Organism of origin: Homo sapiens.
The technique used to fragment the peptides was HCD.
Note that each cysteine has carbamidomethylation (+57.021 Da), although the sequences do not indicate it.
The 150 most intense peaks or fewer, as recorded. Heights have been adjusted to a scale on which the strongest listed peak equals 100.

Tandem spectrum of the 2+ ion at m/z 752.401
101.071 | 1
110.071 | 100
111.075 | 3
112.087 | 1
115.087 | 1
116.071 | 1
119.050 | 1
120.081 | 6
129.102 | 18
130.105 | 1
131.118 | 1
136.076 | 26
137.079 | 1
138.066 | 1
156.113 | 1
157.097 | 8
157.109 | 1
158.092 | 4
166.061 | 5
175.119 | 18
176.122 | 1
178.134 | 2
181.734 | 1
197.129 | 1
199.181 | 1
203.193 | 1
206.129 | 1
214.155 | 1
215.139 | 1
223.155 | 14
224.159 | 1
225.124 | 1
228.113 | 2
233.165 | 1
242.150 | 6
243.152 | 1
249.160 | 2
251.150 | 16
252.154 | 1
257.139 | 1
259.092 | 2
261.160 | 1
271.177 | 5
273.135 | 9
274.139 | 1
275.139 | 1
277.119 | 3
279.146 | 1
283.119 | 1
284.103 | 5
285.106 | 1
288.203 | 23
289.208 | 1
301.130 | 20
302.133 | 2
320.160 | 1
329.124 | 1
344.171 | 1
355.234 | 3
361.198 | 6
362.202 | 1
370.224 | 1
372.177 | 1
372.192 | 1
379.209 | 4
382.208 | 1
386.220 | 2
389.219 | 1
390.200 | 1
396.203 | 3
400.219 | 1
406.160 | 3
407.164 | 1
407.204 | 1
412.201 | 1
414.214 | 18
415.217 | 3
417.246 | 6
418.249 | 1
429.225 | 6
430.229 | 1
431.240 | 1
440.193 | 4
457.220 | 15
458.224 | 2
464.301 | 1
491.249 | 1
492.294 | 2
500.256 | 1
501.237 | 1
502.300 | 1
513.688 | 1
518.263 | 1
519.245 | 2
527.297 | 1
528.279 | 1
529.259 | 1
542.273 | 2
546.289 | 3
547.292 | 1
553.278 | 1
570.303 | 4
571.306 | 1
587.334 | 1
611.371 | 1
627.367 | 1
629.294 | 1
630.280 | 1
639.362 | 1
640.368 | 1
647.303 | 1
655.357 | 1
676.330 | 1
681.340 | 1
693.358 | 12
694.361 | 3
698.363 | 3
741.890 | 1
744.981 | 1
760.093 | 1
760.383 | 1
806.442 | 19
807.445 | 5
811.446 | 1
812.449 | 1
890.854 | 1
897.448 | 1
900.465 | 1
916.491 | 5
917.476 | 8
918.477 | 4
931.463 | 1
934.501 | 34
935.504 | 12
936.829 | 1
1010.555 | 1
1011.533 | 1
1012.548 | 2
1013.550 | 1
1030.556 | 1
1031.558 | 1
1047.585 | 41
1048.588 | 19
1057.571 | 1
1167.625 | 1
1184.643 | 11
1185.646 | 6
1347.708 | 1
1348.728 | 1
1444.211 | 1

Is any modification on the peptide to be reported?
Modified: yes (carbamylation on the N-terminus).

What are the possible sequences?
(carb)-IYHLQLFEELR
Conf.: confident

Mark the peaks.
y1 +R = 175.119, y2 +L = 288.203, y3 +E = 417.246, y4 +E = 546.289, y5 +F = 693.358, y6 +L = 806.442, y7 +Q = 934.501, y8 +L = 1047.585, y9 +H = 1184.643, y10 +Y = 1347.708, b1 +(carb)-I = 157.097, b2 +Y = 320.160, b3 +H = 457.220, b4 +L = 570.303, b5 +Q = 698.363, b6 +L = 811.446, y1-18 = 157.109, y1-17 = 158.092, y2-17 = 271.177, y3-17 = 400.219, y4-18 = 528.279, y4-17 = 529.259, y5-17 = 676.330, y7-18 = 916.491, y7-17 = 917.476, y8-17 = 1030.556, y9-17 = 1167.625, b5-17 = 681.340, a1 = 129.102, a3 = 429.225, internal LQ-28 = 214.155, internal HL-28 = 223.155, internal LF-28 = 233.165, internal LQ = 242.150, internal HL = 251.150, internal EE = 259.092, internal LF = 261.160, internal YH-28 = 273.135, internal FE = 277.119, internal YH = 301.130, internal LQL = 355.234, internal EEL = 372.177, internal LFE-18 = 372.192, internal HLQ = 379.209, internal QLF = 389.219, internal LFE = 390.200, internal FEE = 406.160, internal YHL = 414.214, internal HLQL = 492.294, internal LQLF = 502.300, internal QLFE = 518.263, internal LFEE = 519.245, internal YHLQ = 542.273, immonium Q = 101.071, immonium H = 110.071, immonium R-17 = 112.087, immonium F = 120.081, immonium Y = 136.076, immonium H M+1 = 111.075, a1 M+1 = 130.105, immonium Y M+1 = 137.079, y1 M+1 = 176.122, internal HL-28 M+1 = 224.159, internal LQ M+1 = 243.152, internal HL M+1 = 252.154, internal YH-28 M+1 = 274.139, y2 M+1 = 289.208, internal YH M+1 = 302.133, internal FEE M+1 = 407.164, internal YHL M+1 = 415.217, y3 M+1 = 418.249, a3 M+1 = 430.229, b3 M+1 = 458.224, y4 M+1 = 547.292, b4 M+1 = 571.306, y5 M+1 = 694.361, y6 M+1 = 807.445, b6 M+1 = 812.449, y7-17 M+1 = 918.477, y7 M+1 = 935.504, y8-17 M+1 = 1031.558, y8 M+1 = 1048.588, y9 M+1 = 1185.646

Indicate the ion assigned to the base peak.
mz=110.071; ion=immonium H; description=the immonium ion of histidine

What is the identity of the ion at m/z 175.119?
m/z 175.119 is identified as y1, representing the last residue (R), charge 1+.

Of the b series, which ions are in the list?
b1, b2, b3, b4, b5 and b6.